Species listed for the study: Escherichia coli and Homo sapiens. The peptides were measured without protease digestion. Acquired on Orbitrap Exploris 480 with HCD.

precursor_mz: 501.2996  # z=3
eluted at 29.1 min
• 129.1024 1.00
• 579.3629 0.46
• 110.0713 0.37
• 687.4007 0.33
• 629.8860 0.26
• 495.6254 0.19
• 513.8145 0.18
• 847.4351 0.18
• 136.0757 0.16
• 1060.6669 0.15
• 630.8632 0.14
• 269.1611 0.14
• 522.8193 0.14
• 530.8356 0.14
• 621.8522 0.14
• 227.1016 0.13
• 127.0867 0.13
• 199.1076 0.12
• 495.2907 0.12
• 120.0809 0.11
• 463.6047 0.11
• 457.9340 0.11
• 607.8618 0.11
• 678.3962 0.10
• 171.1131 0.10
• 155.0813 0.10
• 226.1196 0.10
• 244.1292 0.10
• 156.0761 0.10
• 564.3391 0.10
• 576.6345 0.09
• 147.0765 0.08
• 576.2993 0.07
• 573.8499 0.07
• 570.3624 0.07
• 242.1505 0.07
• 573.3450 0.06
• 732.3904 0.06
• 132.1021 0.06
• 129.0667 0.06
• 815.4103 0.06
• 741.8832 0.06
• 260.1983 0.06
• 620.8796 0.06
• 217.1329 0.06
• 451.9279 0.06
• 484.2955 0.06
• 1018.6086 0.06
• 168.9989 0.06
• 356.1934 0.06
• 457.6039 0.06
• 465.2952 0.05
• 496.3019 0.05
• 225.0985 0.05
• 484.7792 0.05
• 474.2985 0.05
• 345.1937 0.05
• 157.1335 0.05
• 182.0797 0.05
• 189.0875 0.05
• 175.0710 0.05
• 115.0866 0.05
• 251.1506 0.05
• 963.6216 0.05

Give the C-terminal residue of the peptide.
L/I = leucine or isoleucine.

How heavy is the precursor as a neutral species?
1500.877 Da, obtained as 3 × (m/z − 1.00728).

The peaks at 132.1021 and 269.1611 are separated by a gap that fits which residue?
gap=137.0590; residue=histidine (H); residue mass=137.0589

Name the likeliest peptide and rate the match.
KDTPPPRLIKSHL (99%)

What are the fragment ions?
110.0713 = imm(H); 132.1021 = y1; 171.1131 = internal TP-28; 199.1076 = internal TP; 225.0985 = internal SH; 226.1196 = b2-18; 227.1016 = b2-17; 244.1292 = b2; 251.1506 = y2-18; 269.1611 = y2; 356.1934 = y3; 495.6254 = p-17^3+; 530.8356 = y9^2+; 570.3624 = y10-18^2+; 573.8499 = b10^2+; 579.3629 = y10^2+; 620.8796 = y11-18^2+; 629.8860 = y11^2+; 678.3962 = y12-18^2+; 687.4007 = y12^2+; 1018.6086 = b9; 1060.6669 = y9